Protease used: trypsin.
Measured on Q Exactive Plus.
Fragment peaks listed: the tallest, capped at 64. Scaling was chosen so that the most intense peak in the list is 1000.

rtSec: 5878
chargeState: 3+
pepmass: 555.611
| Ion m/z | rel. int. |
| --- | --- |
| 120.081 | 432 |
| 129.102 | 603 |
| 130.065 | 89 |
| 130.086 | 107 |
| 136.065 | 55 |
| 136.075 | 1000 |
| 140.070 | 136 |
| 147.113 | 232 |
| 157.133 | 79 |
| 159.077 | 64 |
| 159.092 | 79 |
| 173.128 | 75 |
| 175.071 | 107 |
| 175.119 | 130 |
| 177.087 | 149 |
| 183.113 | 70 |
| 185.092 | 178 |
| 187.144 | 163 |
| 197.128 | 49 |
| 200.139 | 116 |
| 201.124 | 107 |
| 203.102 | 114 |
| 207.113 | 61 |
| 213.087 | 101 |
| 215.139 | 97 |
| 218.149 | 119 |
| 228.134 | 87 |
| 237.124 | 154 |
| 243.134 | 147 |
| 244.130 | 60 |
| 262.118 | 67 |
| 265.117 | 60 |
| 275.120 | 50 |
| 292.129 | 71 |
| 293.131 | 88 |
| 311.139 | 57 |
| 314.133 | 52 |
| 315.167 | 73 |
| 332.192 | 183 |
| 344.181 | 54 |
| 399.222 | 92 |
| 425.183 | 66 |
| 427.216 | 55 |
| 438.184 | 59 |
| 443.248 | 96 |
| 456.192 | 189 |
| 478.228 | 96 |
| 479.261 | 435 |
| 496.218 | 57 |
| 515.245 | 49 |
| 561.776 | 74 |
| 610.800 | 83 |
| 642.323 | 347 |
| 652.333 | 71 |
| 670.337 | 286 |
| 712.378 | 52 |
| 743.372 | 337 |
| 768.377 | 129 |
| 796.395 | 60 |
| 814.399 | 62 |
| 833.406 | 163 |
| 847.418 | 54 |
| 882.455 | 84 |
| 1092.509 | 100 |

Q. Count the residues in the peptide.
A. It contains 14 residues.

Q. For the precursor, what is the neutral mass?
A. Taking the proton mass 1.00728 off the m/z and then multiplying by 3 gives 1663.811 Da.

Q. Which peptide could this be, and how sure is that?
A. ETTIKDYATYFNAK
Estimated confidence: 99%
Other candidates: none found

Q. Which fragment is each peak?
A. y1 (147.113), y2 (218.149), y3 (332.192), y4 (479.261), y5 (642.323), y6 (743.372), y10++ (610.800), y1-H2O (129.102), y1-NH3 (130.086), y2-H2O (200.139), y2-NH3 (201.124), y3-NH3 (315.167), y7-H2O (796.395), b2-H2O (213.087), b3-H2O (314.133), b4-H2O (427.216), b6-H2O (670.337), b7-H2O (833.406), a2 (203.102), int TI-CO (187.144), int TI-H2O (197.128), int TI (215.139), int TY-CO (237.124), int KD (244.130), int FN (262.118), int TY (265.117), int YF (311.139), int YFN (425.183), int KDYA (478.228), int YFNA (496.218), imm(F) (120.081), imm(Y) (136.075)

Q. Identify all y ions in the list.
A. y1, y2, y3, y4, y5, y6 and y10.

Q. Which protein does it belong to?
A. 1-aminocyclopropane-1-carboxylate oxidase homolog 3 (At1g06650, Q8H1S4), residues 343 to 356; number of other genes with the same peptide: 2.